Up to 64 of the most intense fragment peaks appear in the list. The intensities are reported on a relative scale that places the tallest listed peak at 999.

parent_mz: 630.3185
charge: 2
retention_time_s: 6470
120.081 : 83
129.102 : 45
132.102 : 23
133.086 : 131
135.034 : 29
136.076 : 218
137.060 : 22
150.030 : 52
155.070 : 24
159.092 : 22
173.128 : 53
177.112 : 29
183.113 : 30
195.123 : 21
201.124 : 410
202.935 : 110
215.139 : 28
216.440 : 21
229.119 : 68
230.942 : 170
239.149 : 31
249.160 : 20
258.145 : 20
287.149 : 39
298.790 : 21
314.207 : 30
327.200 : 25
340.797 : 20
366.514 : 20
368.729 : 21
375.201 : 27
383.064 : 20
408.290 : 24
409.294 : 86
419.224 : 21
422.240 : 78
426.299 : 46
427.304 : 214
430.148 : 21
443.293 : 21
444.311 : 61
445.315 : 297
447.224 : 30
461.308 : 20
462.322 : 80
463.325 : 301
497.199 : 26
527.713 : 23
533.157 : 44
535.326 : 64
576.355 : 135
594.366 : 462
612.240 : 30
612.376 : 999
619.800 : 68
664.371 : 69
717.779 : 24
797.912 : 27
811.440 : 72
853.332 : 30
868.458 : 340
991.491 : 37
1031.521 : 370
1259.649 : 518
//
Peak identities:
422.24: y3
535.33: y4
664.37: y5
811.44: y6
868.46: y7
1031.52: y8
229.12: b2
129.10: y1-H2O
258.15: y2-NH3
201.12: a2
447.22: internal GFEI
120.08: immonium F
136.08: immonium Y
Top hit: DIYGFEIFQK
Confidence in the match: very strong, 99%
Modified residues: none; Backbone bonds with an ion: 6 of 9; Observed mass: 1258.622 Da

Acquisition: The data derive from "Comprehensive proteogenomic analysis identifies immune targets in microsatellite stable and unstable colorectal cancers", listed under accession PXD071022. Sampled organism(s): Homo sapiens. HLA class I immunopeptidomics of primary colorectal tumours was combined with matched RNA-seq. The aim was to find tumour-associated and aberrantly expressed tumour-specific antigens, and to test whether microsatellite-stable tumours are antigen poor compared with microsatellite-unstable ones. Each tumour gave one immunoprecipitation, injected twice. Experimental condition: material: primary tumor tissue (colon); clinical group: colorectal adenocarcinoma; extract: HLA class I peptides (W6/32 immunoprecipitation). No digest: the peptides were measured without adding a protease. Recorded on Orbitrap Ascend.